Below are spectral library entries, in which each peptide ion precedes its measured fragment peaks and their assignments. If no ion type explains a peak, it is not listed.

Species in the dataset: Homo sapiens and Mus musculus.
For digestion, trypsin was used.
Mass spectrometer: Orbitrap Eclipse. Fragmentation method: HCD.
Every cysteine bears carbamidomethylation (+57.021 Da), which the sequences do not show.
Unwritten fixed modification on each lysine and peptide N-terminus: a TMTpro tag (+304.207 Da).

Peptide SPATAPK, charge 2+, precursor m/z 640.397
141.102	1	PA-CO internal
169.097	3	PA internal
252.134	4	PAT-H2O internal
270.145	4	PAT internal
305.214	15	intact tag
341.182	3	PATA internal
364.252	14	a1
392.247	55	b1
438.235	1	PATAP internal
451.320	12	y1
530.362	1	y2-H2O
532.342	5	a3
548.373	100	y2
560.336	13	b3
619.410	18	y3
631.391	2	parent-H2O(2+)
633.389	3	a4
643.373	5	b4-H2O
661.384	25	b4
702.446	1	y4-H2O
704.427	7	a5
714.411	9	b5-H2O
720.457	10	y4
732.422	27	b5
791.494	3	y5
870.536	3	y6-H2O
888.547	29	y6
Reliability: secure, 99%

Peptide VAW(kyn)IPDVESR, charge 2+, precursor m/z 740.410
158.092	12	y1-NH3
175.119	35	y1
185.092	5	PD-CO internal
201.123	5	VE-CO internal
213.087	27	PD internal
229.118	5	VE internal
245.124	9	y2-NH3
262.119	11	AW(kyn) internal
262.151	63	y2
305.215	38	intact tag
312.156	17	PDV internal
376.288	19	a1
391.193	6	y3
404.283	44	b1
441.198	14	PDVE internal
475.320	13	b2
490.262	100	y4
588.262	7	y5-NH3
665.395	50	b3
685.315	20	y6-NH3
702.342	37	y6
750.483	8	a4
778.478	18	b4
815.425	13	y7
988.474	38	y8-NH3
990.558	7	b6
1005.498	6	y8
1076.537	25	y9
Reliability: probable, 90%

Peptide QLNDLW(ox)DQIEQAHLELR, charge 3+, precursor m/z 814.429
175.119	22	y1
288.203	26	y2
305.214	37	intact tag
417.246	9	y3
433.273	50	b1
530.330	12	y4
546.357	16	b2
650.361	10	y5-NH3
660.400	9	b3
667.389	20	y5
738.428	34	y6
775.426	100	b4
866.483	29	y7
888.511	58	b5
995.526	48	y8
1108.609	23	y9
1205.615	12	b7
1219.645	15	y10-NH3
1236.664	12	y10
1333.672	9	b8
1351.692	14	y11
Reliability: probable, 90%

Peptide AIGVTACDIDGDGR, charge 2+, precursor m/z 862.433
158.092	11	y1-NH3
175.119	16	y1
201.123	3	VT internal
215.114	9	y2-NH3
232.140	100	y2
276.065	8	CD internal
305.215	12	intact tag
348.257	16	a1
376.252	35	b1
387.163	4	y4-NH3
404.189	61	y4
448.148	4	TACD internal
461.341	5	a2
489.336	10	b2
502.189	4	y5-NH3
519.215	6	y5
546.357	14	b3
632.300	30	y6
645.425	8	b4
746.472	6	b5
1079.439	4	y10
1235.529	4	y12
1348.610	3	y13
Reliability: secure, 99%

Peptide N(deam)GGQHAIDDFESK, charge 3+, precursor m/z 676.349
120.081	2	Imm-F
181.108	2	HA-CO internal
209.103	5	HA internal
305.214	5	intact tag
344.145	1	IDD internal
391.199	4	b5-H2O(2+)
391.691	4	b5-NH3(2+)
400.204	47	b5(2+)
420.241	10	b1
426.718	1	b6-H2O(2+)
435.723	21	b6(2+)
437.214	2	HAID internal
451.320	10	y1
477.263	3	b2
492.265	2	b7(2+)
506.289	1	a3
534.284	14	b3
538.352	19	y2
549.779	5	b8(2+)
607.292	9	b9(2+)
634.348	20	a4
644.334	1	b4-H2O
649.385	3	y3-H2O
662.343	100	b4
667.394	10	y3
771.407	3	a5
799.402	5	b5
814.463	8	y4
870.440	2	b6
929.489	6	y5
1026.507	2	y6-H2O
1044.516	10	y6
1157.601	6	y7
1213.576	1	b9
1228.638	3	y8
Reliability: secure, 99%